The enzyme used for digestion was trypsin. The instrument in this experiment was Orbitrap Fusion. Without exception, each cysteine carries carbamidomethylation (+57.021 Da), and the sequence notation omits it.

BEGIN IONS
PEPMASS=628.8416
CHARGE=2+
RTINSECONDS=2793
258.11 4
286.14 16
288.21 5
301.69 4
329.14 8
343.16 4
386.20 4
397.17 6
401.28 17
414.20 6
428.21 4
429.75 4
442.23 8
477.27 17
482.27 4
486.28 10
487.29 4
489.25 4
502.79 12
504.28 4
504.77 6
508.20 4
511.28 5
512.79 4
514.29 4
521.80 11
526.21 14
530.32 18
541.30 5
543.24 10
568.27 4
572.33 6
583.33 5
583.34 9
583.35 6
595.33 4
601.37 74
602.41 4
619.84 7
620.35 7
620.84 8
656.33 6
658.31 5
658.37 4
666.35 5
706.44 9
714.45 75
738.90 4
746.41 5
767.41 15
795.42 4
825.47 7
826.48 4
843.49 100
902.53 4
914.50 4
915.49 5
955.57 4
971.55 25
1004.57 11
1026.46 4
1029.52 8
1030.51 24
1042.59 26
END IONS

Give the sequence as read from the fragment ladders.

Converting the precursor at m/z 628.8416 (2+) to neutral mass gives 1255.669 Da.

For the y series, read from the C-terminus and start from water plus a proton (19.018):
y2 288.21: +269.19 = a gap that may be L/I + R (this step gives no order)
y3 401.28: +113.07 = L/I
y4 530.32: +129.04 = E
y5 601.37: +71.05 = A
y6 714.45: +113.08 = L/I
y7 843.49: +129.04 = E
y8 971.55: +128.06 = Q
y9 1042.59: +71.04 = A
Delta mass, final y ion to intact peptide (MH+): 214.09 = a gap that may be D + V (this step gives no order)

b ladder (N-terminus first), start = proton (1.007):
b(n) 286.14: +285.13 = a gap that may be E + R, or V + W (this step gives no order)
b(n) 414.20: +128.06 = Q
b(n) 543.24: +129.04 = E
b(n) 656.33: +113.09 = L/I

Sequence with mass gaps: (214.09 Da)AQELAEL(269.19 Da). I and L are not distinguished.

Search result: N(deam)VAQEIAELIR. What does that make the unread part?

N(deam)V accounts for the 214.09 gap (calc. 214.095).
IR accounts for the 269.19 gap (calc. 269.185).
Its calculated mass is 1255.677 Da, and the precursor gives 1255.669.

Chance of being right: 0.98
Fragment matches: 286.14 = b3; 288.21 = y2; 329.14 = internal-AQE; 386.20 = a4; 397.17 = b4-17; 401.28 = y3; 414.20 = b4; 428.21 = internal-VAQE; 442.23 = internal-AQEI; 477.27 = y8-18^2; 486.28 = y8^2; 512.79 = y9-18^2; 521.80 = y9^2; 526.21 = b5-17; 530.32 = y4; 543.24 = b5; 583.35 = y5-18; 601.37 = y5; 619.84 = parent-18^2; 656.33 = b6; 714.45 = y6; 825.47 = y7-18; 826.48 = y7-17; 843.49 = y7; 971.55 = y8; 1042.59 = y9